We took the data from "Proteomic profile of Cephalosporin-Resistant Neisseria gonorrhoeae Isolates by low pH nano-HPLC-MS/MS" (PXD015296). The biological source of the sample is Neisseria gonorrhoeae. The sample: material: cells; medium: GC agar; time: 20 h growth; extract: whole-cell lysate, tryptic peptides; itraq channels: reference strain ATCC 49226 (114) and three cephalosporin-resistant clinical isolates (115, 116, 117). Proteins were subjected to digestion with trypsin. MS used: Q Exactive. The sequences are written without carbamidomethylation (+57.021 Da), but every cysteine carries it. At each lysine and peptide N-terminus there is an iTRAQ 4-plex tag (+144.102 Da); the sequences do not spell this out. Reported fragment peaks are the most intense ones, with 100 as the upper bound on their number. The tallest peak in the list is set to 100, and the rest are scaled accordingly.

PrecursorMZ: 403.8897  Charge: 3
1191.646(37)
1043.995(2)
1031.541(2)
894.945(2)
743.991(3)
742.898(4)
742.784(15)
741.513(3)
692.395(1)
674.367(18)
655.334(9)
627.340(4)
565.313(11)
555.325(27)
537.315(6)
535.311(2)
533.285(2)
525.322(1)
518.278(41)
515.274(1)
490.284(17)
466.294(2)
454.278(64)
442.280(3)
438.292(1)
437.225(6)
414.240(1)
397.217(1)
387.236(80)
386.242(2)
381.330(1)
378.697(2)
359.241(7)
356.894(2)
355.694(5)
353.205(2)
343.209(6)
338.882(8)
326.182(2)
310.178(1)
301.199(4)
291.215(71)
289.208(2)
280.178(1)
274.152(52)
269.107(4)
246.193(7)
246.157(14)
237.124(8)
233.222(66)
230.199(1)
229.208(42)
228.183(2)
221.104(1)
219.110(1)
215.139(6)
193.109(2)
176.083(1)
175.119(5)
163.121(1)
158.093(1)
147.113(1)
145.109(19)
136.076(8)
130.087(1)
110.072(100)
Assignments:
110.072 imm H
136.076 imm Y
145.109 cleaved tag
246.157 a1
269.107 internal MH
274.152 b1
291.215 y1
359.241 a2
378.697 b5^2
387.236 b2
454.278 y2
490.284 a3
518.278 b3
537.315 y3-H2O
555.325 y3
627.340 a4
655.334 b4
Call: ELMHTYK
Est. probability: 0.99
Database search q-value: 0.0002
Measured neutral mass: 1208.647 Da
Order taken from the database: none